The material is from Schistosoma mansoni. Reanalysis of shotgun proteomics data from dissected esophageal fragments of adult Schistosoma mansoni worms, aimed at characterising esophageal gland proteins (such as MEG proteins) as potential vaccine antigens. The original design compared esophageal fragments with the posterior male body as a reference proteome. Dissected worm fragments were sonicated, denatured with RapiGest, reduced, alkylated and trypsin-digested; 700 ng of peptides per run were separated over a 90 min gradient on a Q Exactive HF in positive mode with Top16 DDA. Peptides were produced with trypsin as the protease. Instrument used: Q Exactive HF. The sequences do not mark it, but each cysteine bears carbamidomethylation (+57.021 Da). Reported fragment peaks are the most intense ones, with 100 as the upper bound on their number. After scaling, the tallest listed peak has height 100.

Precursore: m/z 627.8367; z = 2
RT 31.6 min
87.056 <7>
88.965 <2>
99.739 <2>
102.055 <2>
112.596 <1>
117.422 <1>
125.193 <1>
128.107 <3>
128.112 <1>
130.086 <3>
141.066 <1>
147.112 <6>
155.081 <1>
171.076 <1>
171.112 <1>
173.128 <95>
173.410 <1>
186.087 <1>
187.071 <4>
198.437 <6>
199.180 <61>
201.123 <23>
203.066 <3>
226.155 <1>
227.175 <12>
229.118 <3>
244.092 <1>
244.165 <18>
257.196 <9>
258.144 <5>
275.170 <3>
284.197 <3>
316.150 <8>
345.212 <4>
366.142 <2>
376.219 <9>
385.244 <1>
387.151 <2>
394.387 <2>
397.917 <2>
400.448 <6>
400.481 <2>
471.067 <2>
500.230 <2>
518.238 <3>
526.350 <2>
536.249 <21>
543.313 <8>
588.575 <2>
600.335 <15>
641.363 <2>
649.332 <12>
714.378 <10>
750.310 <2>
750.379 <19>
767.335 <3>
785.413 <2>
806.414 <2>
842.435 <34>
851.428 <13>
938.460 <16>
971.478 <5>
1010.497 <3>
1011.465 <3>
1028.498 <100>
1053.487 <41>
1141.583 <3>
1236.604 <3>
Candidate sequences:
#1 LIGEGANGPTTPK (high, 99%)
Modifications: none
Monoisotopic mass: 1253.6616 Da
Mass error: -2.2 ppm
Matched intensity: 48%
Backbone bonds with an ion: 11 of 12
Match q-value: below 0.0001
From protein: Glutamate dehydrogenase (G4LYZ1)
Organism: Schistosoma mansoni
Labelled peaks:
87.056,immonium N
102.055,immonium E
130.086,y(1)-NH3
147.112,y(1)
155.081,int. GP
171.112,int. IG
186.087,int. AN
187.071,int. GE
199.180,a(2)
226.155,y(2)-H2O
227.175,b(2)
244.092,int. GEG
244.165,y(2)
284.197,b(3)
345.212,y(3)
543.313,y(5)
600.335,y(6)
714.378,y(7)
785.413,y(8)
842.435,y(9)
971.478,y(10)
1010.497,y(11)-H2O
1011.465,y(11)-NH3
1028.498,y(11)
1141.583,y(12)
Further peaks fit a co-eluting peptide: SLDSTTLCTQK, charge 2, m/z 627.30; its peaks: b(2) 201.123, y(2) 275.170, b(3) 316.150, y(3) 376.219, y(4) 536.249, y(5) 649.332, y(6) 750.379, y(7) 851.428, y(8) 938.460, y(9) 1053.487